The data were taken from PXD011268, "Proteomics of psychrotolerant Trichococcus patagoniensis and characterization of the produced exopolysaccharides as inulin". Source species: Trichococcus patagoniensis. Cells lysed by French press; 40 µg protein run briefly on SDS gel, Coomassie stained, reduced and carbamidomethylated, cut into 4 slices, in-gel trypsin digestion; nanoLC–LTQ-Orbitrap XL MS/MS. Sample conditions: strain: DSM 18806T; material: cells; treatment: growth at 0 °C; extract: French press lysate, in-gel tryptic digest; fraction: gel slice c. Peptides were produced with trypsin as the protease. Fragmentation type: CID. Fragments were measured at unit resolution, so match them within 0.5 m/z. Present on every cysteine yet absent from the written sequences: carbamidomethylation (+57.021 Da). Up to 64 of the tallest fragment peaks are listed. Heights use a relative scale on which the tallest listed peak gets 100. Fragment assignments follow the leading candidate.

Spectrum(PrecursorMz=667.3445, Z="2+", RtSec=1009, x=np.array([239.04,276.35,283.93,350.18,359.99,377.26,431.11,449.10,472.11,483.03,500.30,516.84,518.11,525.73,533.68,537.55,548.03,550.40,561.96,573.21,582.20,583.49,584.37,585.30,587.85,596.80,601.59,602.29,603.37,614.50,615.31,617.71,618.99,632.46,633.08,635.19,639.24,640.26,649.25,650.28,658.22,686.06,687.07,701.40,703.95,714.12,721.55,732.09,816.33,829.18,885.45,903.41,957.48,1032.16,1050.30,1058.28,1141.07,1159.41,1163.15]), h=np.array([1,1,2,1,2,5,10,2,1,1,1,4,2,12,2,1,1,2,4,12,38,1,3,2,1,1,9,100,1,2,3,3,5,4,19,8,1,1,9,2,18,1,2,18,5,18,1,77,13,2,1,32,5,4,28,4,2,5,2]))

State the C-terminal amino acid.
Arginine (R).

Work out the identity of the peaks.
m/z 377.26: y3
m/z 431.11: b4
m/z 516.84: y9-H2O++
m/z 518.11: b5
m/z 525.73: y9++
m/z 573.21: y10-H2O++
m/z 582.20: y10++
m/z 584.37: y5-H2O
m/z 602.29: y5
m/z 603.37: y5 isotope
m/z 615.31: b6-H2O
m/z 617.71: y11++
m/z 633.08: b6
m/z 658.22: parent-H2O++
m/z 701.40: y6
m/z 714.12: b7-H2O
m/z 732.09: b7
m/z 816.33: y7
m/z 903.41: y8
m/z 957.48: b9
m/z 1050.30: y9
m/z 1058.28: b10
m/z 1159.41: b11

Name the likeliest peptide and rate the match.
VAIM(+15.99)SDVPQTTR
Estimated probability: 99%